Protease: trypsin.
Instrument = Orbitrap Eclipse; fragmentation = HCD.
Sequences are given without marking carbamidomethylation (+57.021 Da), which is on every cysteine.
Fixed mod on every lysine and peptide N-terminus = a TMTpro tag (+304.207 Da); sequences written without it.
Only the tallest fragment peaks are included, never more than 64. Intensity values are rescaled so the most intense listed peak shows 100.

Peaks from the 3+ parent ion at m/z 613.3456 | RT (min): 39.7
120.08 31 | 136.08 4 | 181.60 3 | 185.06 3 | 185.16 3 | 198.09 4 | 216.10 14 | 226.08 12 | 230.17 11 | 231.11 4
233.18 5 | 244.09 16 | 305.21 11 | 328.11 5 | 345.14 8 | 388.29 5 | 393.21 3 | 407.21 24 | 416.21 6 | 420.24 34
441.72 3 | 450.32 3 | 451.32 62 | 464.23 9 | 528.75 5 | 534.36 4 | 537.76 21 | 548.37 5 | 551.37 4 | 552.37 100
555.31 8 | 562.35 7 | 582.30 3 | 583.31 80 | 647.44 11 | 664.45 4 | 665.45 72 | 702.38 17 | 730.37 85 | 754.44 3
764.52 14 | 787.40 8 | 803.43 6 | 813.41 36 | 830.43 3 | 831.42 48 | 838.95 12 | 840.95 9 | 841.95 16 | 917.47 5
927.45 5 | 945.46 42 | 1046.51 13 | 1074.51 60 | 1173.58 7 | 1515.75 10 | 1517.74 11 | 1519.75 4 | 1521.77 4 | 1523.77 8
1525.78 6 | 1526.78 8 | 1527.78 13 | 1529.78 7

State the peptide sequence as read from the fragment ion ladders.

Precursor m/z 613.3456 at 3+ works out to 1837.015 Da neutral mass.

In the y series, reading runs from the C-terminus and begins at water plus a proton (19.018):
y1 451.32: +432.30 = K(+304.21)
y2 552.37: +101.05 = T
y3 665.45: +113.08 = L/I
y4 764.52: +99.07 = V
Step from the last y ion to MH+: 1073.50 = residues left unassigned

Starting from a proton (1.007), the b series reads from the N-terminus:
b1 420.24: +419.23 = D with the terminal +304.21
b2 583.31: +163.07 = Y
b3 730.37: +147.06 = F
b4 831.42: +101.05 = T
b5 945.46: +114.04 = N
b6 1074.51: +129.05 = E
b7 1173.58: +99.07 = V
Taking water and the last b ion from MH+ leaves 646.43 = residues left unassigned

For the matched peptide, DYFTNEVLTK, the calculated mass is 1837.012 Da. Note that the steps do not separate L from I.

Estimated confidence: 0.99
Peaks accounted for:
immonium F: 120.08
immonium Y: 136.08
TN-18 internal: 198.09
TN internal: 216.10
NE-18 internal: 226.08
NE internal: 244.09
intact tag: 305.21
TNE internal: 345.14
b1: 420.24
y1: 451.32
y2-18: 534.36
y2: 552.37
a2: 555.31
b2: 583.31
y3-18: 647.44
y3: 665.45
a3: 702.38
b3: 730.37
y4: 764.52
a4: 803.43
b4-18: 813.41
b4: 831.42
a5: 917.47
b5-18: 927.45
b5: 945.46
a6: 1046.51
b6: 1074.51
b7: 1173.58